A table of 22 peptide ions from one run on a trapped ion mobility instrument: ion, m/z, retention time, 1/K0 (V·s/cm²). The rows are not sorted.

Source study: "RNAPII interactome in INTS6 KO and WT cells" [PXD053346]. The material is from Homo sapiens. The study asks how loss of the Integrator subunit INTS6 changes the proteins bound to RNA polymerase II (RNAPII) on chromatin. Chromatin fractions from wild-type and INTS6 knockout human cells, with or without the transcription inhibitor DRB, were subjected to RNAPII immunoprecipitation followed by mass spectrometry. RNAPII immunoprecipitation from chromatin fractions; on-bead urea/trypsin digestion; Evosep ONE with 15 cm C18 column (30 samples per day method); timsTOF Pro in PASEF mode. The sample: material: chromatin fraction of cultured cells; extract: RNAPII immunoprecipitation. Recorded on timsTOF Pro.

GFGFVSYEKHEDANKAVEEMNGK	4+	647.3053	20.6	0.887
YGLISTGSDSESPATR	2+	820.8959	19.5	1.000
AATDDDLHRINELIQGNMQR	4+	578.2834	30.5	0.810
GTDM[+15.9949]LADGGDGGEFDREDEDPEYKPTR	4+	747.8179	17.2	0.915
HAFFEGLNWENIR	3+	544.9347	33.2	0.846
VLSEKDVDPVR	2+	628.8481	14.6	0.929
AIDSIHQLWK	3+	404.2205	23.5	0.725
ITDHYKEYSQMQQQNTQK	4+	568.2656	11.3	0.802
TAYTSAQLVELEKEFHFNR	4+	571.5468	32.6	0.838
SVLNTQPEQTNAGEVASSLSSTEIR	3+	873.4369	28.3	1.060
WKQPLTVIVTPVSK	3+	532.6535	27.5	0.820
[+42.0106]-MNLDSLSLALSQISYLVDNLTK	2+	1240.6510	43.4	1.430
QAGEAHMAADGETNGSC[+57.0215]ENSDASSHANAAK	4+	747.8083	8.0	0.909
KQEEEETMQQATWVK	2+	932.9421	16.9	1.079
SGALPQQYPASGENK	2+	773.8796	13.7	0.962
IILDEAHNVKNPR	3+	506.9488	13.2	0.832
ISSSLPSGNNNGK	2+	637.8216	10.5	0.887
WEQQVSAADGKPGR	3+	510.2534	11.3	0.821
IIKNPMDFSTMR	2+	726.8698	24.3	1.009
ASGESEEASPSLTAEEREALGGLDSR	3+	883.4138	26.8	0.969
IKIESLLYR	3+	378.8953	26.0	0.718
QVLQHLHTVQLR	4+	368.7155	16.2	0.728